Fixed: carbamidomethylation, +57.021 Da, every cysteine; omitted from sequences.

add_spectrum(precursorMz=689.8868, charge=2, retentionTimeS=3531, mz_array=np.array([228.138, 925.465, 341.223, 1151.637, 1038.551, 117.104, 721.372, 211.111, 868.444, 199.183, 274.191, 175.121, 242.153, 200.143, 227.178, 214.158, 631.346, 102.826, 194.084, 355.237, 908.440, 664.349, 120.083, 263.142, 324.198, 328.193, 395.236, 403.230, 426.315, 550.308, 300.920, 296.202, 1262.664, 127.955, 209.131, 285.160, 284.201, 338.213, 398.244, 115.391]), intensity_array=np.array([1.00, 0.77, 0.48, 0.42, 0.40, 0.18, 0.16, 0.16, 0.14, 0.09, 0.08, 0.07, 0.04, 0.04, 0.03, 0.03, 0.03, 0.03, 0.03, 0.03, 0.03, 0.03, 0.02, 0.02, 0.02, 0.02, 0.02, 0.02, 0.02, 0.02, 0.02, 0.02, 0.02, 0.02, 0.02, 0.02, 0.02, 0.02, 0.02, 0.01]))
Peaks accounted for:
mz,ion
175.12,y(1) +R
274.19,y(2) +V
550.31,y(4) +FE
664.35,y(5) +N
721.37,y(6) +G
868.44,y(7) +F
925.47,y(8) +G
1038.55,y(9) +I
1151.64,y(10) +L
228.14,b(2) +VQ
341.22,b(3) +L
908.44,y(8)-NH3
1262.66,y(11)-NH3
631.35,y(11)-H2O^2
211.11,b(2)-NH3
324.20,b(3)-NH3
200.14,a(2)
199.18,int(LI-CO)
214.16,int(QL-CO)
227.18,int(LI)
242.15,int(QL)
284.20,int(LIG)
355.24,int(QLI)
120.08,Imm-F
Rank 1: VQLIGFGNFEVR
Match confidence: 0.99
Chemical formula: C64H99N17O17
Calculated monoisotopic mass: 1377.7405 Da
Bond coverage: 9 of 11
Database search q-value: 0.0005
Order taken from the database: V1-Q2, F9-E10

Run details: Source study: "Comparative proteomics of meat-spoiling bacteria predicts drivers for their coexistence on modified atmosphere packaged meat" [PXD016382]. Recorded for this sample: material: bacterial cells; medium: meat simulation medium; time: exponential growth phase. Digested with trypsin. How were the spectra acquired? On Q Exactive HF-X, using HCD.